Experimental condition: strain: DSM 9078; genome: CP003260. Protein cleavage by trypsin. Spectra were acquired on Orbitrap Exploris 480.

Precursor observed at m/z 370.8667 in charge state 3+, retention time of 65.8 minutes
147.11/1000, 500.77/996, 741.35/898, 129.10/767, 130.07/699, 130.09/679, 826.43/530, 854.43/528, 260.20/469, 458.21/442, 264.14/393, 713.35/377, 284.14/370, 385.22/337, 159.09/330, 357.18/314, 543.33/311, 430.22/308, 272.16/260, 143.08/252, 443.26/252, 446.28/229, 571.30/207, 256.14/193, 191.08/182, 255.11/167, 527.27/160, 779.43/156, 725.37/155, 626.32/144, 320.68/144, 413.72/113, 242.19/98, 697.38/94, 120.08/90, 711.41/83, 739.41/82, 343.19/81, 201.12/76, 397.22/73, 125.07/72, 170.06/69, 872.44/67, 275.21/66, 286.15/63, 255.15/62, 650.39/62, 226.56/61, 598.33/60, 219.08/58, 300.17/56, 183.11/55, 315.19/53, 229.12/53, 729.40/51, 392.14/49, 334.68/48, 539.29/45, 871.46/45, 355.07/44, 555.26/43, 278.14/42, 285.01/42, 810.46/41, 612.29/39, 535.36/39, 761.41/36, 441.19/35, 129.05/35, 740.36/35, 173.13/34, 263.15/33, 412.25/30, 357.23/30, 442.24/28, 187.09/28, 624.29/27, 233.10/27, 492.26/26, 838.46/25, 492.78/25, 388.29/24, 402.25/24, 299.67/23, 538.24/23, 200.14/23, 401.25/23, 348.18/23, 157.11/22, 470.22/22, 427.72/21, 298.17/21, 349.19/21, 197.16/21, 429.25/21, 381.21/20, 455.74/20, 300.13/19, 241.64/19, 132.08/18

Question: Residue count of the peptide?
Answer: 9 amino acid residues.

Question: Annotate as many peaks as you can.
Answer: 120.08 (Imm-F) | 129.10 (y1-18) | 130.09 (y1-17) | 147.11 (y1) | 173.13 (a2) | 183.11 (b2-18) | 201.12 (b2) | 275.21 (y2) | 381.21 (y6-18^2) | 388.29 (y3) | 455.74 (y7^2) | 535.36 (y4) | 650.39 (y5) | 761.41 (y6-18) | 779.43 (y6)

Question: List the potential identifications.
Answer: LSMEDFLKK
Confidence: firm, 99%

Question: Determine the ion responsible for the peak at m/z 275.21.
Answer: m/z 275.21 is y2: the last 2 residues (KK), charge 1+.

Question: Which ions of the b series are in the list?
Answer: b2.

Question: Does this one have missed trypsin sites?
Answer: 1: after K8.